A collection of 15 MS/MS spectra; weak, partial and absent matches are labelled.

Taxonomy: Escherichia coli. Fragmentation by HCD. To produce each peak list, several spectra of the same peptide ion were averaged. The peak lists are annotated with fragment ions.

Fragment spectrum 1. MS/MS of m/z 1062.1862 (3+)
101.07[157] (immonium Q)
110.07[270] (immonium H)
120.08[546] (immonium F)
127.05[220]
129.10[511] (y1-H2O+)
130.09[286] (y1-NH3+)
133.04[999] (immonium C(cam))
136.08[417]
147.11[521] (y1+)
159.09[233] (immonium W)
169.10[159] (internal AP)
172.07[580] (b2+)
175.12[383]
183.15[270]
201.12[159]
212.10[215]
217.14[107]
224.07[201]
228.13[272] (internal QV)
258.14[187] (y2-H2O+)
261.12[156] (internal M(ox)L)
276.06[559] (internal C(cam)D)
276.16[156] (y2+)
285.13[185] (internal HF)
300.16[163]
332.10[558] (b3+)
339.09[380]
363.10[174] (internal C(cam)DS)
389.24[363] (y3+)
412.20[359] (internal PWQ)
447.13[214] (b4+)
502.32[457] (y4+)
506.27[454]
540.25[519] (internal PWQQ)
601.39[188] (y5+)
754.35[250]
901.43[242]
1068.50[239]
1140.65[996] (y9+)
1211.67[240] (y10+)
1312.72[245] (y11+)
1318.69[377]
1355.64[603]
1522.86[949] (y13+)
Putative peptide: GNC(cam)DSEVDQM(ox)LLHFPITAPWQQVLLEK, 90%
PTMs: carbamidomethylation on C3 and oxidation on M10; Formula: C141H218N36O44S2

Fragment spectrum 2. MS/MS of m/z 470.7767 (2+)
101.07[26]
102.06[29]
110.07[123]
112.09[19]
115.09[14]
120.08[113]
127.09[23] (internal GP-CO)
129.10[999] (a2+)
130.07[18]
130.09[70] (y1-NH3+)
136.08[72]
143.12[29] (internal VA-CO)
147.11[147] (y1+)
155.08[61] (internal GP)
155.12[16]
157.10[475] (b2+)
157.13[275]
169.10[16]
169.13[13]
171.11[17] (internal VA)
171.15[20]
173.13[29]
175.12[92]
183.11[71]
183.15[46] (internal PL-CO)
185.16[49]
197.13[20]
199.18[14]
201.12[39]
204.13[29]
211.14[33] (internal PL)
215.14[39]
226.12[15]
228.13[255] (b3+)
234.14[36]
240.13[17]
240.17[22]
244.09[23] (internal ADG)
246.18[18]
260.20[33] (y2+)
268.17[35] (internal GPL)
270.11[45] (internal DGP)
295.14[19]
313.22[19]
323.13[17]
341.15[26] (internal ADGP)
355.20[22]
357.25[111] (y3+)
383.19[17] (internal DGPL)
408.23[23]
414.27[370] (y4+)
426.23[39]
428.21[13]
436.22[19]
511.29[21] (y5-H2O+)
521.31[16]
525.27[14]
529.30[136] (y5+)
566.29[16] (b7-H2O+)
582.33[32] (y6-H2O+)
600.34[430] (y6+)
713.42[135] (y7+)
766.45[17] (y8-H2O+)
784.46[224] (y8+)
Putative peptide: GVAIADGPLK, 99%
PTMs: none; Formula: C42H73N11O13

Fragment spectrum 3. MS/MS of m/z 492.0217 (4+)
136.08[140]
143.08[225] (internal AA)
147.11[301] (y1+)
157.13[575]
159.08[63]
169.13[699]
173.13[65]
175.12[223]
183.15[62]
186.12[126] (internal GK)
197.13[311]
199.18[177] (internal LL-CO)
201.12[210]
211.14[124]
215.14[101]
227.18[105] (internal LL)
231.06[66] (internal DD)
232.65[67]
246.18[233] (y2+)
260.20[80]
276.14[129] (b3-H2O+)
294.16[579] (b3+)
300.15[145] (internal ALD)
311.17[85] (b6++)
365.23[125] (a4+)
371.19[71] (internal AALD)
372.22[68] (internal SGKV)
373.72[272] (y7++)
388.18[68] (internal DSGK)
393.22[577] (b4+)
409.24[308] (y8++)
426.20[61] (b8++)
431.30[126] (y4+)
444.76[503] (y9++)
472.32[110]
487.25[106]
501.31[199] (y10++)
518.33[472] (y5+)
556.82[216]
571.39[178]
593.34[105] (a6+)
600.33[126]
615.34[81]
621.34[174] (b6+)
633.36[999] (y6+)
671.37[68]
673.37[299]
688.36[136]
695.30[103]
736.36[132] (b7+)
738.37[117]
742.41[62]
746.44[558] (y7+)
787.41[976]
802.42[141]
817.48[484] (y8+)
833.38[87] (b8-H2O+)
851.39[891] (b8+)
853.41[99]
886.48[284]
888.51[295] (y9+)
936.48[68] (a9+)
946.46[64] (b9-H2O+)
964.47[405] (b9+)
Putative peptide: GVHVVEDDLLAALDSGKVK, 99%
PTMs: none; Formula: C86H145N23O29

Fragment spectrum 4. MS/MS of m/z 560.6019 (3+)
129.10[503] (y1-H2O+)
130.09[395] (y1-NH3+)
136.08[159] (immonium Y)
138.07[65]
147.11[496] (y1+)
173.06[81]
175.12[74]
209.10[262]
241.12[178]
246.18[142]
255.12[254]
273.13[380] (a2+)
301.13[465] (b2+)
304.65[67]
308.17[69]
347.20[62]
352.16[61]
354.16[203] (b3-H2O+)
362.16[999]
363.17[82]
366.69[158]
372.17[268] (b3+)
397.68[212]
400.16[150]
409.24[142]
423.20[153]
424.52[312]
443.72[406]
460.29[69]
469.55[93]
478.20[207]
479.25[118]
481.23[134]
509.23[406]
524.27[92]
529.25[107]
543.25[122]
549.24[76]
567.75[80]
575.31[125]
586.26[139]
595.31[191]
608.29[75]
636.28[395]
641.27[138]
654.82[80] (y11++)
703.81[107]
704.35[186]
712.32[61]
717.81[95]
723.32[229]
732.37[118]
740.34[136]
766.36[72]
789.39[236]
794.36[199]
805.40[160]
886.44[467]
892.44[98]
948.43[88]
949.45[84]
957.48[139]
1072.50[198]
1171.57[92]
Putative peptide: HYADTQDLYSLPEK, 60%

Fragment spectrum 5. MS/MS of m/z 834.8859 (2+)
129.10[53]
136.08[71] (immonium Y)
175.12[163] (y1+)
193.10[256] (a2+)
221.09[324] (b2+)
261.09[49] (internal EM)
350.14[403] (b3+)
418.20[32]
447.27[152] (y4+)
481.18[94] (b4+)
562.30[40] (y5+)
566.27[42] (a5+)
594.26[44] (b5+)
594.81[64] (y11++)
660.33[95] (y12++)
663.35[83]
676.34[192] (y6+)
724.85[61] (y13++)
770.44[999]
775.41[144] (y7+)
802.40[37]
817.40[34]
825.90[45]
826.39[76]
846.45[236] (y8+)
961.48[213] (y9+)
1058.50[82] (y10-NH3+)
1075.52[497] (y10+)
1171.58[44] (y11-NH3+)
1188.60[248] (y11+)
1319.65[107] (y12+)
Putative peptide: GYEMLNDAVNDSGKR, 99%
PTMs: none; Formula: C68H109N21O26S

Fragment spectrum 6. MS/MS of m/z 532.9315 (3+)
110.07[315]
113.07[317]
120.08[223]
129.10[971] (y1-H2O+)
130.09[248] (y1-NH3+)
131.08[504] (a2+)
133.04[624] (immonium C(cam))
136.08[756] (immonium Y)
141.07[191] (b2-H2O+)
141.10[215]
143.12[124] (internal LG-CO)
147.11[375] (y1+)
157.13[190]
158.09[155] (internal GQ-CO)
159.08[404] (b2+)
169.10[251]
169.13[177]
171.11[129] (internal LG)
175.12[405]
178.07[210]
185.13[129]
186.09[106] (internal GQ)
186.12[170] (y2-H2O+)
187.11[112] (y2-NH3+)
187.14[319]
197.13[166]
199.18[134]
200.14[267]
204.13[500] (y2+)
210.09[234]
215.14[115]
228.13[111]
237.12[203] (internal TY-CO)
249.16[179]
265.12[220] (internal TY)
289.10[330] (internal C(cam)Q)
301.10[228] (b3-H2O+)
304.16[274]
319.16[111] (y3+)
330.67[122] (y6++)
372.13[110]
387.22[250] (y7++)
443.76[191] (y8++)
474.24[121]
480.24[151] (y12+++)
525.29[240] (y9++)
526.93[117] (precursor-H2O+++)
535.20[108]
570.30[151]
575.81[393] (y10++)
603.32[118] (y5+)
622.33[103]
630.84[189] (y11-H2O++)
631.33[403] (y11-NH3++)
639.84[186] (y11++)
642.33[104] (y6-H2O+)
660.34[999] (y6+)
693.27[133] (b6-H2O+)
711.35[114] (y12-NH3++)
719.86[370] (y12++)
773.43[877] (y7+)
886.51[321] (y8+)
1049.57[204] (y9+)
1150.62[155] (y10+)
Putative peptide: GTC(cam)QTYILGQRDGK, 99%
PTMs: carbamidomethylation on C3; Formula: C66H109N21O23S

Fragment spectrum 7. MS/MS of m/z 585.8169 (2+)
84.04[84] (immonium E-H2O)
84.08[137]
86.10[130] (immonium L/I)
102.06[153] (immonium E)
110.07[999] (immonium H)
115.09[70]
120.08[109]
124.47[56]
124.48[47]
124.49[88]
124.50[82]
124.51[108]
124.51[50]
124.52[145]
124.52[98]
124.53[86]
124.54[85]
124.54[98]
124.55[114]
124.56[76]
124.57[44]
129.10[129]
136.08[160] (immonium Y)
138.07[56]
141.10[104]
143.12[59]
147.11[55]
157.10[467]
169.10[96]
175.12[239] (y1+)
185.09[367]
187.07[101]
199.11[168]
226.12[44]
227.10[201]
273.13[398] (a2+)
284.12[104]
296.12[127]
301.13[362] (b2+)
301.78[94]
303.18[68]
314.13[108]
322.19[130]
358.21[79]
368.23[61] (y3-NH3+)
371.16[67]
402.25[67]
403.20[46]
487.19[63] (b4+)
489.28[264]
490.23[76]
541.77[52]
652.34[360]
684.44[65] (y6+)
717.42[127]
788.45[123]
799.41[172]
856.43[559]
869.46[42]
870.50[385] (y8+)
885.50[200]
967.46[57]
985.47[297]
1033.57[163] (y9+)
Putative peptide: HYGEVLSPIR, 90%
PTMs: none; Formula: C53H83N15O15

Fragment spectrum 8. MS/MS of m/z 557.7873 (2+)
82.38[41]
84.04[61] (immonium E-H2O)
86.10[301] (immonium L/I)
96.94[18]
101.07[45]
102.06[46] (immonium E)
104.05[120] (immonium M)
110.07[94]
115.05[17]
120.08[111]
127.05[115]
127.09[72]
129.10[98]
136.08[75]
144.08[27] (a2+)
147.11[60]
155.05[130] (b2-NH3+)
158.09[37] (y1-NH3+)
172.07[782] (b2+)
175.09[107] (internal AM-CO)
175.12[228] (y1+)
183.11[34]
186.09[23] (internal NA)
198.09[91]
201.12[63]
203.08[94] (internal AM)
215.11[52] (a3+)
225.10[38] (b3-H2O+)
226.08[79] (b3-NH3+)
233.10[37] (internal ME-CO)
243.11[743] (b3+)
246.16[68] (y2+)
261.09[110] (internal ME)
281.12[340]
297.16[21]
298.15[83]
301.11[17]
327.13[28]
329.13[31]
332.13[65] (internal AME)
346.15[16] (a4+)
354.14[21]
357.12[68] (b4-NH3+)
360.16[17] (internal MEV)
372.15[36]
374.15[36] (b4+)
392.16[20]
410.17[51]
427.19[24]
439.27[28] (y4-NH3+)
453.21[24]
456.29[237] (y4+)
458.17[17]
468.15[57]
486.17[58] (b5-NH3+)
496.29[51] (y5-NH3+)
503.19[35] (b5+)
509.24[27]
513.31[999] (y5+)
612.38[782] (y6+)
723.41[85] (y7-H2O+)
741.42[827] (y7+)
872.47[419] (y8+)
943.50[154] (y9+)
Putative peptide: GNAMEVGPLAR, 99%
PTMs: none; Formula: C46H79N15O15S

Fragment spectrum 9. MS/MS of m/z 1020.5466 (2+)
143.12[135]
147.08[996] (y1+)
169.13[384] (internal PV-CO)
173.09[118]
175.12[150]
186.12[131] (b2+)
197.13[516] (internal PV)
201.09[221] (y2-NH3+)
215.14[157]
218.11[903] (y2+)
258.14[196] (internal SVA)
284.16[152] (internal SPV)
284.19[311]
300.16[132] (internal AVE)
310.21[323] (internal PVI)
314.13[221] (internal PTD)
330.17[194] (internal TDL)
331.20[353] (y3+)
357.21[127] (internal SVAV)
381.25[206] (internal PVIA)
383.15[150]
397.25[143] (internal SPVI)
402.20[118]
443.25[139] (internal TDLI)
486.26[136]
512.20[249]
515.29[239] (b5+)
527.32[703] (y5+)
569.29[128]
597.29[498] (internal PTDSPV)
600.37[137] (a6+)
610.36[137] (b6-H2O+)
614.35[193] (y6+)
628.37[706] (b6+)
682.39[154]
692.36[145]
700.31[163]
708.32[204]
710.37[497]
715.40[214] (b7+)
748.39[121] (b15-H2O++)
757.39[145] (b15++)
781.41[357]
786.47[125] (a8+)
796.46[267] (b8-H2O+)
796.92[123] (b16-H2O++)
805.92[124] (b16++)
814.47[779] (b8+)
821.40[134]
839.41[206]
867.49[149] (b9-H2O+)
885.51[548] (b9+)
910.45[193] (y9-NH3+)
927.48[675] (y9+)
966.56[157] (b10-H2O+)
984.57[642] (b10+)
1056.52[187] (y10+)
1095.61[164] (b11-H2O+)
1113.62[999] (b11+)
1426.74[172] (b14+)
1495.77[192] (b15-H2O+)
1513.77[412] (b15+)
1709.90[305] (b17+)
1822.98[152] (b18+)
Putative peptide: GKTDLISVAVEPTDSPVIAQ, 99%
PTMs: none; Formula: C89H150N22O32

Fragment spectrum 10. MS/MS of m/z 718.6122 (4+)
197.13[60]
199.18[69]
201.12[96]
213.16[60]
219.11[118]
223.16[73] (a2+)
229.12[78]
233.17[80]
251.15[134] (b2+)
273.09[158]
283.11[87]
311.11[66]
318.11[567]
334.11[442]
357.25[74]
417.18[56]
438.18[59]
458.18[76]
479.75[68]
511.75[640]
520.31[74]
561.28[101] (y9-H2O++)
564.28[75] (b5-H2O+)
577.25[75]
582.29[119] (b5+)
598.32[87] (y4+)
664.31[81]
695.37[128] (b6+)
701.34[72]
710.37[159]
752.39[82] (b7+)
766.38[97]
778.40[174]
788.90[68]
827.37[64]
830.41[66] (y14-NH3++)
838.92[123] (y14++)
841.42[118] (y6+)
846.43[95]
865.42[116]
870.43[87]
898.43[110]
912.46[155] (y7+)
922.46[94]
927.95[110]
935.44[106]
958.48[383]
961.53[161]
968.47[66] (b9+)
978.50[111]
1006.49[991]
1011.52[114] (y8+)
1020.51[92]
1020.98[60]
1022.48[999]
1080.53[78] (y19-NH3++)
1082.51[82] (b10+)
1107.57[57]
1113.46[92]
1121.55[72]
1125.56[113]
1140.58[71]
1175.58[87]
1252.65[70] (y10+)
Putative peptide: HLTETLGTDNLAESHLQVANELFYR, 99%
PTMs: none; Formula: C126H195N35O42

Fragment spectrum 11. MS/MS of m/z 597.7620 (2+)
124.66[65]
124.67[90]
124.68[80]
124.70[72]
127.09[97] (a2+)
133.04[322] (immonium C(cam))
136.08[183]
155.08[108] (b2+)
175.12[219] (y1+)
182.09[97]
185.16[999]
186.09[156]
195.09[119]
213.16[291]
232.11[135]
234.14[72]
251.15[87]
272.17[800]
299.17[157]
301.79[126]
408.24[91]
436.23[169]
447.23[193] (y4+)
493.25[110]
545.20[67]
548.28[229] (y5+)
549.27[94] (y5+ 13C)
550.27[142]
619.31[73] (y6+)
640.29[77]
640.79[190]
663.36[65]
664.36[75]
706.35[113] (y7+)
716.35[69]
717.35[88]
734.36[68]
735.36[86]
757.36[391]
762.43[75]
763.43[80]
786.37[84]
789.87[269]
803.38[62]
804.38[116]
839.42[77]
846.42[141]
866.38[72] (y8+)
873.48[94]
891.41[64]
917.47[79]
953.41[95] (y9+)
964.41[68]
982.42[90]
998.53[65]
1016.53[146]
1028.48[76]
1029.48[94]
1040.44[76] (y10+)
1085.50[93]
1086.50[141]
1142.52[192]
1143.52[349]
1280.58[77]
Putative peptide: GPSSC(cam)SATGTNR, 90%
PTMs: carbamidomethylation on C5; Formula: C44H75N17O20S

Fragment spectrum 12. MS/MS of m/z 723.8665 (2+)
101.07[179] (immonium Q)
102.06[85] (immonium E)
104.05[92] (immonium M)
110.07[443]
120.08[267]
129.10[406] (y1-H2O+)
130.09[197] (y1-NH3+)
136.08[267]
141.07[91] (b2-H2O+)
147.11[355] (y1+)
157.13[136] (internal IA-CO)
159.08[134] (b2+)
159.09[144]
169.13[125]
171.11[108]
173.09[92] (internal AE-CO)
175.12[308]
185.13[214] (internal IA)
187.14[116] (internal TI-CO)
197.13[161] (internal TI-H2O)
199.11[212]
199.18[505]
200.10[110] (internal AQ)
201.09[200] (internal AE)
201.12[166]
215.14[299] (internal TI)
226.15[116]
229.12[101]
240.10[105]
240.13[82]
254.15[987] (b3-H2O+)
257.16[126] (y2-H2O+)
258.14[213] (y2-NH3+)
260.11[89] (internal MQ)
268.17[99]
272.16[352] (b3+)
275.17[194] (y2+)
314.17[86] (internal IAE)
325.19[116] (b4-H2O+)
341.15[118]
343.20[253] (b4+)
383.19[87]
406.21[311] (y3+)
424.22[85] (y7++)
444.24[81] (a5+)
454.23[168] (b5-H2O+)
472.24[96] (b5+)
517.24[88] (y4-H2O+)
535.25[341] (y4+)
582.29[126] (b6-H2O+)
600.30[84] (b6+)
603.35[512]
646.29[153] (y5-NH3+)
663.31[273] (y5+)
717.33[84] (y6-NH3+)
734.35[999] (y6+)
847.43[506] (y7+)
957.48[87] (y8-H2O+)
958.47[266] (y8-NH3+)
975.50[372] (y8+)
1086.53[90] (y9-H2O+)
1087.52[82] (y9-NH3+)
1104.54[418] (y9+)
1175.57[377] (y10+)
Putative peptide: GTIAEQIAQEMQK, 99%
PTMs: none; Formula: C60H103N17O22S

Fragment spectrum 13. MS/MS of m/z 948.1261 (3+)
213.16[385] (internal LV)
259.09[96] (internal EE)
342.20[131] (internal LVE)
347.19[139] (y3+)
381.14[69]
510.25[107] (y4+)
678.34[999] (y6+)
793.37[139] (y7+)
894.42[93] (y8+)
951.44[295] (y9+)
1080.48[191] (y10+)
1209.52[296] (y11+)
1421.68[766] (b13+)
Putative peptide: GMLQAGSLLC(cam)FDKLVEEGTDPAYAEK, 90%
PTMs: carbamidomethylation on C10; Formula: C124H196N30O42S2

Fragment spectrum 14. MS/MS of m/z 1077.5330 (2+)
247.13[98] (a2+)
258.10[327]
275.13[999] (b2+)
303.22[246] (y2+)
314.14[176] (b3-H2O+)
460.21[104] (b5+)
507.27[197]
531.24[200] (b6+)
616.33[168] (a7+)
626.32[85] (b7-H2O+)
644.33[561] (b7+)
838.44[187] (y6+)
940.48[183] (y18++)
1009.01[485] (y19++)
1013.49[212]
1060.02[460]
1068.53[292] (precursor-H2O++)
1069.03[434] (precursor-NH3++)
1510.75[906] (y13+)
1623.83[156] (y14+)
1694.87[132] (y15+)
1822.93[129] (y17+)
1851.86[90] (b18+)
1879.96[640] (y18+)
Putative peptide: HHGGAALPSSSVNTPWHDRK, 90%
PTMs: none; Formula: C93H140N32O28

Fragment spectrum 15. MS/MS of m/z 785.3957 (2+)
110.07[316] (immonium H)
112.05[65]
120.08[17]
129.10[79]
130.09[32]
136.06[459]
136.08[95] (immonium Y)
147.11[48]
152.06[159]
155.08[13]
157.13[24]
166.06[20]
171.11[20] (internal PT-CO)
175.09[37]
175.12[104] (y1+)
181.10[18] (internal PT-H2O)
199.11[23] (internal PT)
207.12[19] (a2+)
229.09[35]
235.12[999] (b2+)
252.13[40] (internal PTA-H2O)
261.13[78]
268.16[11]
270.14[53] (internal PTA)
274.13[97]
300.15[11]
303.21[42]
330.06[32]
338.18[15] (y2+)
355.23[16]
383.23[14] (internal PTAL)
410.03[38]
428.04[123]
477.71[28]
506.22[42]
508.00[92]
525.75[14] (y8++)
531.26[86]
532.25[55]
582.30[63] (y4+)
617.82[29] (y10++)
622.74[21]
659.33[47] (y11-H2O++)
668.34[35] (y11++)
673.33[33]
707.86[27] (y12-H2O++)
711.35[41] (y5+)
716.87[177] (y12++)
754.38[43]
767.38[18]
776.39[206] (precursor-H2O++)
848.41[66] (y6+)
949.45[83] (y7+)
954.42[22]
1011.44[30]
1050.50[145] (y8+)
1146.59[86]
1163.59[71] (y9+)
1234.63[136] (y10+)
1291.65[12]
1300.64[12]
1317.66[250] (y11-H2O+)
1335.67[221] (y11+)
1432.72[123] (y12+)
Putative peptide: HPTALTTHEMLYR, 99%
PTMs: none; Formula: C69H108N20O20S